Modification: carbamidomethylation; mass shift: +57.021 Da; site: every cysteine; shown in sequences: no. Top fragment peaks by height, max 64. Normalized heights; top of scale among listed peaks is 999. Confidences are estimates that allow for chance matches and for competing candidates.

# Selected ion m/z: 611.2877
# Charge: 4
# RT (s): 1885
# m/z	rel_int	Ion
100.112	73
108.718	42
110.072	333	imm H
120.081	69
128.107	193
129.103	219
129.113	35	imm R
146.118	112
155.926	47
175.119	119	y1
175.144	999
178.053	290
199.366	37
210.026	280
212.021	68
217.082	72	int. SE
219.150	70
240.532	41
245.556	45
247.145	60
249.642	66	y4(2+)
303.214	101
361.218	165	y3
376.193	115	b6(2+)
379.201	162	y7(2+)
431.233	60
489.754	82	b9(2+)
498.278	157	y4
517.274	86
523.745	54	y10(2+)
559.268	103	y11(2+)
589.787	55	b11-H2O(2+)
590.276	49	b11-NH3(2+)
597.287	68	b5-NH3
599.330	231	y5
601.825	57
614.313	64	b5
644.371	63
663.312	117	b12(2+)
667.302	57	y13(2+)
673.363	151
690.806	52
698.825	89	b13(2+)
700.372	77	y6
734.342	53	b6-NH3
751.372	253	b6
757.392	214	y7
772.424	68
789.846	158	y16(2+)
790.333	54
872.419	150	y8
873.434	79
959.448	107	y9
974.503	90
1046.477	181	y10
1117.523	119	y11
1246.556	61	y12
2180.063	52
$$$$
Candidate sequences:
1. KENLEHLGGMSEASSDGTTHSVR (confidence 0.99)
Mods: none | Chemical formula: C98H160N32O39S | Calculated monoisotopic mass: 2441.1241 Da | Precursor error: -1.0 ppm | Matched intensity: 50% | Bonds covered: 16 of 22 | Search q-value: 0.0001 | Neutral mass: 2441.122 Da

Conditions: Proteins were proteolysed with trypsin. For these measurements the instrument was Q Exactive and fragmentation was done by HCD.